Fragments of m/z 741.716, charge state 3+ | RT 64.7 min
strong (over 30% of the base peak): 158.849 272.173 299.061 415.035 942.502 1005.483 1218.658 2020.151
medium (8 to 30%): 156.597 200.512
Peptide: EGERPFLILYPSTTEEVSR
Match confidence: 60%
Measured neutral mass: 2222.126 Da
Ion assignments:
m/z 1005.483: y9
m/z 942.502: b8
m/z 1218.658: b10

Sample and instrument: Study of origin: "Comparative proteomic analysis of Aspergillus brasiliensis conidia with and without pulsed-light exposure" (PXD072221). Sampled organism(s): Aspergillus brasiliensis CBS 101740. Proteins briefly migrated in SDS-PAGE, excised as a single band, cysteines alkylated, trypsin digested; label-free LC-MS/MS on a Q Exactive HF. Recorded for this sample: strain: CBS 101740; material: conidia; treatment: pulsed light; dose: 1.24 J/cm2. enzyme=trypsin. The instrument in this experiment was Q Exactive HF.